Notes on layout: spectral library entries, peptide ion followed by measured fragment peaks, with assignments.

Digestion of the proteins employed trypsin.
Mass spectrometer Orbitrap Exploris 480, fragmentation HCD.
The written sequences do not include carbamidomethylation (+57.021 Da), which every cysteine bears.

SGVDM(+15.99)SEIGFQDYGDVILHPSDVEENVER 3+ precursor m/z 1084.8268
- 130.396 | 41
- 175.119 | 115 y1
- 182.045 | 43
- 235.074 | 41 int(M(+15.99)S)
- 258.144 | 43
- 263.069 | 135 int(DM(+15.99))
- 350.101 | 41 int(DM(+15.99)S)
- 355.161 | 43
- 373.171 | 117
- 456.208 | 56
- 461.131 | 54
- 479.142 | 66 int(DM(+15.99)SE)
- 502.194 | 44
- 517.273 | 54 y4
- 520.205 | 75
- 543.243 | 36
- 589.230 | 37
- 607.239 | 37
- 646.314 | 53 y5
- 647.307 | 44
- 655.801 | 60 y11(2+)
- 672.281 | 46
- 708.285 | 36
- 718.271 | 82
- 736.282 | 95
- 771.346 | 43 b8-CH4SO
- 775.357 | 37 y6
- 807.352 | 38 a8
- 817.338 | 45 b8-H2O
- 818.424 | 40 y14(2+)
- 818.919 | 52 y14(2+) M+1
- 835.349 | 73 b8
- 874.424 | 113 y7
- 882.361 | 60
- 904.444 | 65 y16(2+)
- 985.976 | 102 y17(2+)
- 986.476 | 155 y17(2+) M+1
- 995.445 | 40
- 1043.497 | 69 y18(2+)
- 1043.990 | 113 y18(2+) M+1
- 1076.485 | 54 y9
- 1099.014 | 79 y19-NH3(2+)
- 1107.529 | 61
- 1108.021 | 116
- 1173.537 | 999 y10
- 1181.055 | 64 y20(2+)
- 1181.555 | 137 y20(2+) M+1
- 1201.056 | 52 y21-NH3(2+)
- 1209.566 | 337 y21(2+)
- 1210.066 | 759 y21(2+) M+1
- 1245.587 | 106
- 1259.102 | 134
- 1259.601 | 328
- 1310.594 | 335 y11
- 1315.119 | 41
- 1323.622 | 35
- 1324.123 | 107
- 1344.660 | 43
- 1367.143 | 64
- 1367.639 | 186
- 1423.681 | 183 y12
- 1498.668 | 37
- 1536.763 | 87 y13
- 1636.833 | 41
P(correct): 99%

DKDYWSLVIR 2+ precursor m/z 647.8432
- 120.081 | 34
- 129.102 | 443
- 136.076 | 39 imm. Y
- 145.098 | 40
- 159.092 | 43 imm. W
- 173.092 | 103
- 173.129 | 838
- 175.119 | 283 y1
- 183.113 | 80
- 184.108 | 38
- 201.087 | 43
- 201.123 | 999
- 209.092 | 99
- 226.118 | 185 b2-H2O
- 227.141 | 36
- 228.964 | 46
- 228.995 | 69
- 244.129 | 105 b2
- 254.117 | 33
- 254.148 | 129
- 255.169 | 48
- 272.125 | 57
- 272.162 | 55
- 286.152 | 47
- 288.204 | 40 y2
- 296.198 | 37
- 300.192 | 144 int(SLV)
- 303.178 | 36
- 308.124 | 38
- 337.188 | 35
- 341.146 | 65 b3-H2O
- 341.189 | 30
- 355.196 | 93
- 359.153 | 147 b3
- 373.210 | 34
- 383.229 | 117
- 387.272 | 40 y3
- 399.233 | 32
- 401.241 | 44
- 416.263 | 62
- 435.188 | 53
- 436.257 | 58
- 454.265 | 129
- 472.277 | 70
- 494.227 | 31 a4
- 500.357 | 56 y4
- 522.220 | 43 b4
- 579.323 | 52
- 587.388 | 260 y5
- 590.331 | 51 y9(2+)
- 636.347 | 329
- 723.378 | 789
- 723.542 | 30
- 773.466 | 396 y6
- 822.448 | 604
- 869.421 | 31
- 893.484 | 521
- 936.529 | 344 y7
- 950.499 | 40
- 982.505 | 37
- 994.531 | 893
- 996.550 | 79
- 1051.555 | 500 y8
- 1093.601 | 237
P(correct): 99%

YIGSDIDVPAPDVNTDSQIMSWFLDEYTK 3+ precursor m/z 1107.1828
- 120.081 | 163 imm. F
- 129.102 | 36 y1-H2O
- 136.076 | 68 imm. Y
- 147.113 | 35 y1
- 159.092 | 32 imm. W
- 175.119 | 60
- 191.880 | 40
- 201.104 | 37
- 201.124 | 80
- 213.087 | 40
- 216.098 | 35
- 228.979 | 54
- 229.097 | 71
- 233.164 | 150
- 248.160 | 42 y2
- 249.159 | 47 a2
- 261.159 | 154
- 342.184 | 58
- 376.186 | 800 y6-NH3(2+)
- 411.222 | 57 y3
- 457.211 | 204
- 461.276 | 138
- 473.239 | 36
- 484.324 | 419
- 489.271 | 60
- 540.263 | 44 y4
- 542.307 | 36
- 570.296 | 92
- 587.264 | 36
- 639.317 | 35
- 642.273 | 39 int(PDVNTD)
- 655.290 | 57 y5
- 657.324 | 33
- 713.394 | 284
- 717.366 | 75
- 750.328 | 52
- 764.346 | 54 b7
- 768.376 | 60 y6
- 810.369 | 44
- 828.421 | 180
- 863.415 | 91 b8
- 863.938 | 232
- 899.453 | 32
- 915.443 | 105 y7
- 920.482 | 37
- 945.477 | 49
- 957.463 | 220
- 1025.445 | 40
- 1031.498 | 34 b10
- 1070.547 | 113
- 1101.523 | 61 y8
- 1138.541 | 32
- 1157.579 | 365
- 1188.555 | 105 y9
- 1243.560 | 42 b12
- 1270.663 | 167
- 1319.596 | 119 y10
- 1385.690 | 247
- 1386.669 | 38
- 1432.683 | 53 y11
- 1498.775 | 142
- 1629.819 | 79
- 1726.869 | 999
- 1727.796 | 182
P(correct): 99%